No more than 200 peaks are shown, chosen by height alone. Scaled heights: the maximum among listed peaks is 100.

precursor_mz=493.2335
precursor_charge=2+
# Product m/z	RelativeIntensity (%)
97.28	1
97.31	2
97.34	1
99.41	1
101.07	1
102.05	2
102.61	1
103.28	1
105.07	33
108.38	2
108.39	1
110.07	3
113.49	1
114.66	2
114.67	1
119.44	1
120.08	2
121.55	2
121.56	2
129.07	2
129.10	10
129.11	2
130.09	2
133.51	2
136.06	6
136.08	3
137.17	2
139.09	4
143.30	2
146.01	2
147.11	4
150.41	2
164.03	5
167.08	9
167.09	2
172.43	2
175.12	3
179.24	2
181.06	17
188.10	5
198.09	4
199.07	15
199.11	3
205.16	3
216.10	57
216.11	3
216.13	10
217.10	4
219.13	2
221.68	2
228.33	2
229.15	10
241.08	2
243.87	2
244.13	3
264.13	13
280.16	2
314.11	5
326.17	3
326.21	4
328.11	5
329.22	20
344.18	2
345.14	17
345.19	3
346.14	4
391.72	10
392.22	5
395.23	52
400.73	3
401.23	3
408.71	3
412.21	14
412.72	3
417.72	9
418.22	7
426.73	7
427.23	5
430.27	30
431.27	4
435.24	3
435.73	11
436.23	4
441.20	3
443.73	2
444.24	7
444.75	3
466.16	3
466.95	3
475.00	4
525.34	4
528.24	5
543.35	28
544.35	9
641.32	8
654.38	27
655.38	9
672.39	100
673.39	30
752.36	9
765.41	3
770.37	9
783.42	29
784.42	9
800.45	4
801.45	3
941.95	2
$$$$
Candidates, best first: {"SQELTIS(+79.97)K": "very high"}
Modifications: phosphorylation on S7 | Elemental formula: C38H69N10O18P | Monoisotopic mass: 984.4529 Da | Precursor error: -0.5 ppm | Share of listed intensity explained: 52% | Backbone bonds with an ion: 5 of 7 | Neutral mass: 984.452 Da
Peaks accounted for:
* 147.11 = y(1) +K
* 314.11 = y(2) +S(+79.97)
* 528.24 = y(4) +TI
* 641.32 = y(5) +L
* 770.37 = y(6) +E
* 216.10 = b(2) +SQ
* 345.14 = b(3) +E
* 129.10 = y(1)-H2O
* 130.09 = y(1)-NH3
* 216.13 = y(2)-H3PO4
* 329.22 = y(3)-H3PO4
* 430.27 = y(4)-H3PO4
* 543.35 = y(5)-H3PO4
* 672.39 = y(6)-H3PO4
* 752.36 = y(6)-H2O
* 800.45 = y(7)-H3PO4
* 400.73 = y(7)-H3PO4^2+
* 198.09 = b(2)-H2O
* 199.07 = b(2)-NH3
* 328.11 = b(3)-NH3
* 441.20 = b(4)-NH3
* 188.10 = a(2)
* 444.24 = p-H3PO4^2+
* 326.17 = internal-ELT-H2O
* 344.18 = internal-ELT
* 101.07 = Imm-Q
* 102.05 = Imm-E
* 217.10 = b(2) iso1
* 346.14 = b(3) iso1
* 401.23 = y(7)-H3PO4^2+ iso1
* 431.27 = y(4)-H3PO4 iso1
* 444.75 = p-H3PO4^2+ iso1
* 544.35 = y(5)-H3PO4 iso1
* 673.39 = y(6)-H3PO4 iso1
* 801.45 = y(7)-H3PO4 iso1

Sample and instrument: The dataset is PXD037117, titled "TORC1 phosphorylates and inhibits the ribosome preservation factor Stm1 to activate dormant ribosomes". The study's record names Saccharomyces cerevisiae and Homo sapiens. The sample: extract: phosphopeptides (Fe(III)-IMAC enrichment). Analysis was carried out on Orbitrap Fusion Lumos.